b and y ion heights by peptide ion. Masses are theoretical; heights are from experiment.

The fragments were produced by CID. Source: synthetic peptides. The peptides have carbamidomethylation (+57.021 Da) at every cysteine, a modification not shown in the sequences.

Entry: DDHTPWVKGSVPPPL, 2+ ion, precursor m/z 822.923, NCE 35
1222.585 [100] b_11
423.260 [97] y_4
757.375 [85] b_14^2+
765.409 [63] y_14^2+
1176.678 [45] y_11
707.896 [31] y_13^2+
326.207 [25] y_3
469.168 [24] b_4
708.849 [20] b_13^2+
794.477 [20] y_8
851.368 [8] b_7
666.382 [7] y_7
979.463 [7] b_8
1319.638 [7] b_12
752.300 [6] b_6
368.120 [5] b_3
588.842 [5] y_11^2+
660.323 [5] b_12^2+
1277.725 [5] y_12
639.366 [4] y_12^2+
893.545 [4] y_9
490.235 [3] b_8^2+
522.329 [3] y_5
562.262 [3] b_10^2+
609.361 [3] y_6
1079.625 [3] y_10
1123.517 [3] b_10
397.742 [2] y_8^2+
426.188 [2] b_7^2+
540.316 [2] y_10^2+
611.796 [2] b_11^2+
1036.485 [2] b_9
518.746 [1] b_9^2+
566.221 [1] b_5

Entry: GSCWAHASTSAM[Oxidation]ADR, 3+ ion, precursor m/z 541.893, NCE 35
632.248 [100] b_12^2+
740.309 [33] y_13^2+
660.294 [25] y_12^2+
508.218 [17] y_4
531.735 [17] y_10^2+
333.647 [8] y_6^2+
567.254 [8] y_11^2+
579.255 [8] y_5
666.288 [8] y_6

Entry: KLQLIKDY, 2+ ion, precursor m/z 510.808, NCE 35
425.203 [100] y_3
420.271 [98] b_7^2+
596.413 [49] b_5
182.081 [47] y_1
724.508 [43] b_6
483.329 [36] b_4
297.108 [31] y_2
892.514 [31] y_7
370.245 [29] b_3
839.535 [27] b_7
779.430 [26] y_6
651.371 [22] y_5
538.287 [21] y_4
242.186 [17] b_2
446.761 [14] y_7^2+
390.219 [8] y_6^2+
362.758 [6] b_6^2+
269.647 [2] y_4^2+
326.189 [2] y_5^2+

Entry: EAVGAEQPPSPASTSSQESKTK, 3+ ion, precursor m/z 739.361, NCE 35
766.384 [100] y_15^2+
958.963 [25] y_19^2+
894.934 [24] y_17^2+
830.413 [14] y_16^2+
685.315 [9] b_7
930.453 [6] y_18^2+
717.857 [5] y_14^2+
557.257 [3] b_6
1008.498 [3] y_20^2+
357.177 [2] b_4
428.214 [2] b_5
625.815 [1] y_12^2+

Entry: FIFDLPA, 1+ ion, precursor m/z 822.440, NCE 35
636.339 [100] b_5
523.255 [14] b_4
261.160 [2] b_2
733.392 [2] b_6

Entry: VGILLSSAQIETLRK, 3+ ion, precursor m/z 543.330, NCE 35
679.904 [100] y_12^2+
623.362 [90] y_11^2+
566.820 [55] y_10^2+
764.956 [39] y_14^2+
736.446 [24] y_13^2+
270.181 [11] b_3
496.349 [10] b_5
383.265 [9] b_4
523.304 [9] y_9^2+
479.788 [3] y_8^2+
583.381 [1] b_6